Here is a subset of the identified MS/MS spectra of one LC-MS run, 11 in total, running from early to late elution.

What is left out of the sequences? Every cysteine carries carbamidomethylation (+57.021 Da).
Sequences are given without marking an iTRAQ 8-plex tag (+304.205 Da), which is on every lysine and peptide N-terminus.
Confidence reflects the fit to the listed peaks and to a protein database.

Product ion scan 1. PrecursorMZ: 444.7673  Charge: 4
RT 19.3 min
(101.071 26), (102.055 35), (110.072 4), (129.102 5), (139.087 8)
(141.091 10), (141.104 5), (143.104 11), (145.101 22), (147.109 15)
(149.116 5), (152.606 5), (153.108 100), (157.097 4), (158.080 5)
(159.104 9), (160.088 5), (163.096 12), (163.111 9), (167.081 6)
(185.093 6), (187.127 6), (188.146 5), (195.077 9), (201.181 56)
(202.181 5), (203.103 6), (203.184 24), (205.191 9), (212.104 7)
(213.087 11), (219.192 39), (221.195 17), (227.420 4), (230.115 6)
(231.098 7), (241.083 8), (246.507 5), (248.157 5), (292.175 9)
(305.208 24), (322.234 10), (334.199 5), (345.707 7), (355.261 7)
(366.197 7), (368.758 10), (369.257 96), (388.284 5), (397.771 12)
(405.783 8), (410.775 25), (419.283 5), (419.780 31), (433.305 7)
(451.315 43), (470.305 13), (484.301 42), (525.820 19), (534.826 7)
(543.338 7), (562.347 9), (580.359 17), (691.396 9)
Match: KTETQEK (99%)
Formula: C56[13C]21H134N19[15N]3O24; Residues the ladder does not order: none
Ions assigned: 451.315 (y1), 580.359 (y2), 369.257 (b1++), 419.780 (b2++), 484.301 (b3++), 534.826 (b4++), 433.305 (y1-H2O), 562.347 (y2-H2O), 345.707 (y3-H2O++), 410.775 (b2-H2O++), 525.820 (b4-H2O++), 101.071 (immonium Q), 102.055 (immonium E), 305.208 (whole tag)

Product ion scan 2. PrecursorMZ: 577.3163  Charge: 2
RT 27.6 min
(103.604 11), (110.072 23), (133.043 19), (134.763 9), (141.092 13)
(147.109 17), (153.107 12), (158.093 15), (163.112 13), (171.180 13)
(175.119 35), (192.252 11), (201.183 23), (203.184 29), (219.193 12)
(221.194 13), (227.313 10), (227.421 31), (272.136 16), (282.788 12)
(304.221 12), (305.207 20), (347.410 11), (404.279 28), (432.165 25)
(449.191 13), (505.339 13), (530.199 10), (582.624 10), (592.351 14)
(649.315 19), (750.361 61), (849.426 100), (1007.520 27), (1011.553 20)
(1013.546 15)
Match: VTSLCNR (95%)
Formula: C40[13C]7H84N15[15N]O15S; Residues the ladder does not order: C5-N6
Ions assigned: 175.119 (y1), 449.191 (y3), 649.315 (y5), 750.361 (y6), 404.279 (b1), 592.351 (b3), 158.093 (y1-NH3), 272.136 (y2-NH3), 432.165 (y3-NH3), 133.043 (immonium C(cam))

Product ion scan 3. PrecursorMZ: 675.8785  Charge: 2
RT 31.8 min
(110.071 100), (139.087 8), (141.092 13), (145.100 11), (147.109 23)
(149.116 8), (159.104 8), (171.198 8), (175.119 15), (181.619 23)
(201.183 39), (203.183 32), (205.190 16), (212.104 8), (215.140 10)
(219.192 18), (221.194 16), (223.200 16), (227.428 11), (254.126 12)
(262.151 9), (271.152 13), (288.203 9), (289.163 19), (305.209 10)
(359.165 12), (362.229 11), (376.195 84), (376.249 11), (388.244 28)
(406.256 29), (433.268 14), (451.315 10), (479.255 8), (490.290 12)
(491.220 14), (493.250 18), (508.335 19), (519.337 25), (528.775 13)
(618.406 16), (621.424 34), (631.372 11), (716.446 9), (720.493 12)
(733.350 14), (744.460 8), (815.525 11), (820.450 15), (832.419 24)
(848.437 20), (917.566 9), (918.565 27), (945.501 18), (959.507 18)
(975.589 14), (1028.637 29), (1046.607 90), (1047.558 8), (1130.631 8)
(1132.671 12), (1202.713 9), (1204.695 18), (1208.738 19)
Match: TIVIEDNRS (99%)
Formula: C50[13C]7H99N16[15N]O20; Residues the ladder does not order: I4-E5, R8-S9
Ions assigned: 262.151 (y2), 376.195 (y3), 491.220 (y4), 733.350 (y6), 832.419 (y7), 945.501 (y8), 406.256 (b1), 519.337 (b2), 618.406 (b3), 359.165 (y3-NH3)

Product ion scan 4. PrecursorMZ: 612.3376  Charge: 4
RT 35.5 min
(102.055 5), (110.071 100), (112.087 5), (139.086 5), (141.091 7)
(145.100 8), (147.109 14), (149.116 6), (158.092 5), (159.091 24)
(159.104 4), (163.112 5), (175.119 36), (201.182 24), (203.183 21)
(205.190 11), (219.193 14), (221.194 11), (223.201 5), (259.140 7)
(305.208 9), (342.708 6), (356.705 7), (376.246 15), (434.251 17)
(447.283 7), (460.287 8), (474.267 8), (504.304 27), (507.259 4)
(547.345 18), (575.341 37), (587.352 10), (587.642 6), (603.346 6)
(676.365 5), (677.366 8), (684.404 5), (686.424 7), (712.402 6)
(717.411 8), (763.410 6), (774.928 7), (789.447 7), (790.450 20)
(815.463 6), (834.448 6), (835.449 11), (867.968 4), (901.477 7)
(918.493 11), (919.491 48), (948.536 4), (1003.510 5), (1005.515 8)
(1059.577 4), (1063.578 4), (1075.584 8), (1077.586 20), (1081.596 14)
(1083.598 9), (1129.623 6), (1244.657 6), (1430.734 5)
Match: AAGAHWDGEKEVLAVER (99%)
Formula: C94[13C]14H172N30[15N]2O32; Residues the ladder does not order: G8-K10, A14-E16
Ions assigned: 175.119 (y1), 474.267 (y4), 587.352 (y5), 686.424 (y6), 815.463 (y7), 717.411 (y10++), 774.928 (y11++), 867.968 (y12++), 376.246 (b1), 447.283 (b2), 504.304 (b3), 575.341 (b4), 712.402 (b5), 356.705 (b5++), 507.259 (b7++), 587.642 (b11+++), 158.092 (y1-NH3), 1063.578 (b15-NH3++), 547.345 (a4), 684.404 (a5), 102.055 (immonium E), 110.071 (immonium H), 112.087 (immonium R-NH3), 159.091 (immonium W)
Apparently also in the isolation window: ELSEALTR, 2+, precursor 611.85. Ions: 460.287 (y4), 676.365 (y6), 763.410 (b4), 789.447 (y7), 834.448 (b5)

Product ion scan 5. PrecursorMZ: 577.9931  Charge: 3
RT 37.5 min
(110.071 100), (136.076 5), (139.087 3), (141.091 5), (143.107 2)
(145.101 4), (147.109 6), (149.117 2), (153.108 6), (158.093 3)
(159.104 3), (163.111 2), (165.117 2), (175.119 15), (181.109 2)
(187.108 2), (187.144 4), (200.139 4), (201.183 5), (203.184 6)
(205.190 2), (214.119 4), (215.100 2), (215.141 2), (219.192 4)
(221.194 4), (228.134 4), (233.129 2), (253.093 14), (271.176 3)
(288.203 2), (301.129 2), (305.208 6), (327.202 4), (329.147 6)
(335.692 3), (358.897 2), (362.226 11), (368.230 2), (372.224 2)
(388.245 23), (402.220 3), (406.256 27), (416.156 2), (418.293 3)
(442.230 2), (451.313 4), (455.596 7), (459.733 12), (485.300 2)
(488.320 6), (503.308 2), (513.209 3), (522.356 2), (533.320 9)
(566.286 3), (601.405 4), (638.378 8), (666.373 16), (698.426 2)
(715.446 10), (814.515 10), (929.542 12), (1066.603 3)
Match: TPYHDVNIVTIR (99%)
Formula: C71[13C]7H126N21[15N]O22; Residues the ladder does not order: V9-T10
Ions assigned: 175.119 (y1), 288.203 (y2), 488.320 (y4), 601.405 (y5), 715.446 (y6), 814.515 (y7), 929.542 (y8), 1066.603 (y9), 406.256 (b1), 503.308 (b2), 666.373 (b3), 402.220 (b4++), 459.733 (b5++), 566.286 (b7++), 158.093 (y1-NH3), 271.176 (y2-NH3), 372.224 (y3-NH3), 698.426 (y6-NH3), 485.300 (b2-H2O), 638.378 (a3), 187.144 (int TI-CO), 200.139 (int NI-CO), 214.119 (int VN), 215.141 (int TI), 228.134 (int NI), 253.093 (int HD), 301.129 (int YH), 327.202 (int VNI), 329.147 (int DVN), 416.156 (int YHD), 442.230 (int DVNI), 513.209 (int PYHD), 110.071 (immonium H), 136.076 (immonium Y)

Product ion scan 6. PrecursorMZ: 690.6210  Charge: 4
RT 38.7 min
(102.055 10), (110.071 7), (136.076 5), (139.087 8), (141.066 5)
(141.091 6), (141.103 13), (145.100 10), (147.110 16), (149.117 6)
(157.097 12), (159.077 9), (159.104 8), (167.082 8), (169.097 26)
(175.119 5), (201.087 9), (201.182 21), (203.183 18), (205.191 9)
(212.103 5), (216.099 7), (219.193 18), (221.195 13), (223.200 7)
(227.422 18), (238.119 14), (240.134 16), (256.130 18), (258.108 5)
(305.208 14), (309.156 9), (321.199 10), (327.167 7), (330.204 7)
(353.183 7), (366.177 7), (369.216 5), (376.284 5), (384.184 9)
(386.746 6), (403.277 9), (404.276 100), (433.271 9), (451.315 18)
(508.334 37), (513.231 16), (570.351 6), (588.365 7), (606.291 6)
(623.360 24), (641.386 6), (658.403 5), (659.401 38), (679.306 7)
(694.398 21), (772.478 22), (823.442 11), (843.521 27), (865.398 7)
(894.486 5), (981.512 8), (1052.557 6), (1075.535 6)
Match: VPSALAPASQEPSPAASAEADGK (99%)
Formula: C105[13C]14H195N31[15N]2O41; Residues the ladder does not order: P2-S3, P7-A15
Ions assigned: 451.315 (y1), 508.334 (y2), 623.360 (y3), 694.398 (y4), 823.442 (y5), 894.486 (y6), 981.512 (y7), 1052.557 (y8), 404.276 (b1), 588.365 (b3), 659.401 (b4), 772.478 (b5), 843.521 (b6), 570.351 (b3-H2O), 641.386 (b4-H2O), 376.284 (a1), 141.066 (int SA-H2O), 141.103 (int AP-CO), 159.077 (int SA), 169.097 (int AP), 201.087 (int AE), 216.099 (int SQ), 238.119 (int PSA-H2O), 240.134 (int APA), 256.130 (int PSA), 258.108 (int QE), 327.167 (int APAS), 384.184 (int PASQ), 513.231 (int PASQE), 102.055 (immonium E), 305.208 (whole tag)

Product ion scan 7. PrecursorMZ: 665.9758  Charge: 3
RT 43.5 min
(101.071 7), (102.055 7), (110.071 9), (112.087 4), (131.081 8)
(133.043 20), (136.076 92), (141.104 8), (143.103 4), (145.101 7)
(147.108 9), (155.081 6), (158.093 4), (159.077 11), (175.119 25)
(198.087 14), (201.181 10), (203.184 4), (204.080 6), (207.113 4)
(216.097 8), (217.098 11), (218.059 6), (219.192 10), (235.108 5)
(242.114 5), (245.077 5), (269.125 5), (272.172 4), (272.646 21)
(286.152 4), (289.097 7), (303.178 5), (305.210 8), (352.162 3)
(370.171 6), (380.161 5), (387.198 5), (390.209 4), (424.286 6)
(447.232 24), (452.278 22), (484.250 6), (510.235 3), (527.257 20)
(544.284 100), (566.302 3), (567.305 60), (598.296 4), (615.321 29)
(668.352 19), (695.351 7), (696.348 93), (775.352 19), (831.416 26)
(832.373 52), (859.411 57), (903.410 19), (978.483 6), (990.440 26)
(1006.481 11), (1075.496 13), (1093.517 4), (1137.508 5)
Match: FDEYFSAGCAPGSQR (99%)
Formula: C80[13C]7H126N23[15N]O28S; Residues the ladder does not order: none
Ions assigned: 175.119 (y1), 303.178 (y2), 390.209 (y3), 447.232 (y4), 544.284 (y5), 272.646 (y5++), 615.321 (y6), 775.352 (y7), 832.373 (y8), 903.410 (y9), 990.440 (y10), 1137.508 (y11), 452.278 (b1), 567.305 (b2), 696.348 (b3), 859.411 (b4), 1006.481 (b5), 1093.517 (b6), 158.093 (y1-NH3), 286.152 (y2-NH3), 527.257 (y5-NH3), 598.296 (y6-NH3), 1075.496 (b6-H2O), 424.286 (a1), 668.352 (a3), 831.416 (a4), 978.483 (a5), 131.081 (int SA-CO), 155.081 (int PG), 159.077 (int SA), 198.087 (int SQ-H2O), 207.113 (int FS-CO), 216.097 (int SQ), 217.098 (int FS-H2O), 218.059 (int GC), 235.108 (int FS), 242.114 (int PGS), 245.077 (int DE), 289.097 (int AGC), 370.171 (int PGSQ), 101.071 (immonium Q), 102.055 (immonium E), 112.087 (immonium R-NH3), 133.043 (immonium C(cam)), 136.076 (immonium Y), 305.210 (whole tag)

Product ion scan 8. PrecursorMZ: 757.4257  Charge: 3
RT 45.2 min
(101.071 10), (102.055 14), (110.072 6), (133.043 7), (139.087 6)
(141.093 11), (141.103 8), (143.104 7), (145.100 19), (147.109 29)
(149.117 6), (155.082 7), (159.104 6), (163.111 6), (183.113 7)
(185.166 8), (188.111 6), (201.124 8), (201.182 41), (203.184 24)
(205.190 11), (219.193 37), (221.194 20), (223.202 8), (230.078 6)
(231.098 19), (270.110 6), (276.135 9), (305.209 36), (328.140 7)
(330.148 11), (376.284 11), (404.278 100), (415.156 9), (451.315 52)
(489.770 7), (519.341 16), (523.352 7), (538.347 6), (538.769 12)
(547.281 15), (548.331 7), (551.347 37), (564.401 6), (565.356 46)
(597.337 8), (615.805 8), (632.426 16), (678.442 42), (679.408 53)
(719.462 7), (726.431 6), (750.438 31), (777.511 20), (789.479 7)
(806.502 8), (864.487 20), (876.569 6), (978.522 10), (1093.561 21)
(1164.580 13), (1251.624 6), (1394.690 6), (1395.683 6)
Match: VFQANNDATEVVLNK (99%)
Formula: C86[13C]14H164N26[15N]2O31; Residues the ladder does not order: T9-E10
Ions assigned: 451.315 (y1), 565.356 (y2), 678.442 (y3), 777.511 (y4), 876.569 (y5), 404.278 (b1), 551.347 (b2), 679.408 (b3), 750.438 (b4), 864.487 (b5), 978.522 (b6), 1093.561 (b7), 1164.580 (b8), 1394.690 (b10), 548.331 (y2-NH3), 376.284 (a1), 523.352 (a2), 231.098 (int TE), 276.135 (int FQ), 415.156 (int ANND), 101.071 (immonium Q), 102.055 (immonium E), 305.209 (whole tag), 1395.683 (b10 isotope)

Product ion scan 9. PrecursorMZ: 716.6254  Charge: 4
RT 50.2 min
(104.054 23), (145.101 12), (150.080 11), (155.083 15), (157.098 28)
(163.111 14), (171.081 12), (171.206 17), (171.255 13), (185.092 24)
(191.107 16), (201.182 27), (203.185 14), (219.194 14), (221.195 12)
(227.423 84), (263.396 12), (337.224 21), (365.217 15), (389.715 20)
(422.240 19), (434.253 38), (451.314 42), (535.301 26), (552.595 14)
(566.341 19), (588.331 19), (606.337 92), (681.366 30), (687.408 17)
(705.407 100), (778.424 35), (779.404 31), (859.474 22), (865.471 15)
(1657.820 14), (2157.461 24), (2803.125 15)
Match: ETAVPGPLGIEDISPSMSPDDK (90%)
Formula: C110[13C]14H203N29[15N]2O43S; Residues the ladder does not order: P5-G6, P7-S18
Ions assigned: 451.314 (y1), 566.341 (y2), 681.366 (y3), 778.424 (y4), 389.715 (y4++), 434.253 (b1), 535.301 (b2), 606.337 (b3), 705.407 (b4), 859.474 (b6), 588.331 (b3-H2O), 155.083 (int PG), 157.098 (int SP-CO), 185.092 (int SP), 365.217 (int PGPL), 422.240 (int PGPLG), 104.054 (immonium M)

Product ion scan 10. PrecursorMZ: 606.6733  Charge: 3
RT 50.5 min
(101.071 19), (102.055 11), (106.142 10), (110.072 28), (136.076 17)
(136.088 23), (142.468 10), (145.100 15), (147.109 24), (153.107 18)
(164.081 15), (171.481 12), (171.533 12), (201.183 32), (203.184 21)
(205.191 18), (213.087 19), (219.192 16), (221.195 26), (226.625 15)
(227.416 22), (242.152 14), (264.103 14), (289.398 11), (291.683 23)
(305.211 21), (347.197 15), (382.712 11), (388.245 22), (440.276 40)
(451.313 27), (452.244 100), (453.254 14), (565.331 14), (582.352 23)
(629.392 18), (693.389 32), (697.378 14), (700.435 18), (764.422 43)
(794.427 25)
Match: M[Oxidation]LQAFLPDMK (99%)
Formula: C68[13C]14H136N18[15N]2O21S2; Residues the ladder does not order: F5-L6
Ions assigned: 451.313 (y1), 582.352 (y2), 291.683 (y2++), 697.378 (y3), 794.427 (y4), 452.244 (b1), 565.331 (b2), 693.389 (b3), 764.422 (b4), 101.071 (immonium Q), 305.211 (whole tag)

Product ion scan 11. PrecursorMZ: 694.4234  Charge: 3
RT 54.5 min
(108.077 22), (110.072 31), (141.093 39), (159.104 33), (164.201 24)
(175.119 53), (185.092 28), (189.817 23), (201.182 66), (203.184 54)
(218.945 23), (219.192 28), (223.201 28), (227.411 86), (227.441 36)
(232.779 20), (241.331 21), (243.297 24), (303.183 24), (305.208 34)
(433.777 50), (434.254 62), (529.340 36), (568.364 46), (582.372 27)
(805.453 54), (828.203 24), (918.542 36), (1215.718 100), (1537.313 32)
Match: EKPSLIFEILQR (99%)
Formula: C82[13C]14H161N23[15N]2O25; Residues the ladder does not order: P3-L5, F7-E8
Ions assigned: 175.119 (y1), 303.183 (y2), 529.340 (y4), 805.453 (y6), 918.542 (y7), 1215.718 (y10), 434.254 (b1), 433.777 (b2++), 582.372 (b5++)

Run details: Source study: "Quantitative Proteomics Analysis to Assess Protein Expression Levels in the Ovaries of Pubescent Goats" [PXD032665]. Taxonomy: Capra hircus. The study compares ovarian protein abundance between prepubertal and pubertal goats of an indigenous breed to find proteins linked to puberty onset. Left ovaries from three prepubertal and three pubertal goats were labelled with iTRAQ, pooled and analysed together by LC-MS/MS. Conditions of this sample: strain: Anhui white goat; material: ovary; itraq mix: prepubertal and pubertal ovaries. Protease: trypsin. Mass spectrometer used: Q Exactive HF.